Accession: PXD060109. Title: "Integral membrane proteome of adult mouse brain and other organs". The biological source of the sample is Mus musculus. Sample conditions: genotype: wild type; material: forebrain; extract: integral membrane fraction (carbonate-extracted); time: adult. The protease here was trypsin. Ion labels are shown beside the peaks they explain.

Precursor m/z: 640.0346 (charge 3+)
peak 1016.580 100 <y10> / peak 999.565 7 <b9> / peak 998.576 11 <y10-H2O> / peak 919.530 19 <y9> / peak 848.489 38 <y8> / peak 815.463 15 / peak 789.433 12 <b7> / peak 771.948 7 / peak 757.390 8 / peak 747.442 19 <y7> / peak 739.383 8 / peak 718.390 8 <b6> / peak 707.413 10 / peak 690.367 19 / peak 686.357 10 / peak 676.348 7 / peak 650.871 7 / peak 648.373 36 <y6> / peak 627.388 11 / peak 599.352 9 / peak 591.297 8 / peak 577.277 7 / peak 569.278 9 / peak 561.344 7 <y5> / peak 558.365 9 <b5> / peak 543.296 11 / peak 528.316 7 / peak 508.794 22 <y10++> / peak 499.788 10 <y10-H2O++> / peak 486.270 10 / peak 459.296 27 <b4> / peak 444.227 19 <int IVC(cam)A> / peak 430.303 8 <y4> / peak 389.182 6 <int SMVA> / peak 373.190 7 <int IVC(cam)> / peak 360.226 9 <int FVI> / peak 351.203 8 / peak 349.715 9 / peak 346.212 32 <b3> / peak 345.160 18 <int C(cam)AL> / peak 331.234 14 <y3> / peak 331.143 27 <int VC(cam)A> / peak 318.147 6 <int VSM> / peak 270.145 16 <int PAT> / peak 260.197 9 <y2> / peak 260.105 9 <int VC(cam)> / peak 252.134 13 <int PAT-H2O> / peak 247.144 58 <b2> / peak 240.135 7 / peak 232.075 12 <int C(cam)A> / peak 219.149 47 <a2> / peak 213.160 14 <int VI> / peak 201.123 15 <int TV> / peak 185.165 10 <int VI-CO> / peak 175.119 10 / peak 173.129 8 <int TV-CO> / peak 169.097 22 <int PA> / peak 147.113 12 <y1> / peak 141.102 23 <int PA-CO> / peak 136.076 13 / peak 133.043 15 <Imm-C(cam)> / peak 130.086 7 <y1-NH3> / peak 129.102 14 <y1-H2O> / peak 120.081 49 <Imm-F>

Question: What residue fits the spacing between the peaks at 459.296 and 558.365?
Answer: The residue matching the gap of 99.069 is valine (V), residue mass 99.068.

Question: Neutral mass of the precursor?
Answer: Neutral mass: 1917.082 Da; formula: (m/z − 1.00728) × 3.

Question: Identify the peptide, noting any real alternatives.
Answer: VFVIVC(cam)ALPATVSMVALK
Estimated confidence: 99%
Close rivals: nothing close

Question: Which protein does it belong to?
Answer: Synaptic vesicle glycoprotein 2B (Sv2b, Q8BG39), residues 278 to 295.

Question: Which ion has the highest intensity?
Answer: The peak at m/z 1016.580 is y10: the last 10 residues (PATVSMVALK), charge 1+.

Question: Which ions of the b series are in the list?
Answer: b2, b3, b4, b5, b6, b7 and b9.

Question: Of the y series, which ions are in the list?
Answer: y1, y2, y3, y4, y5, y6, y7, y8, y9 and y10.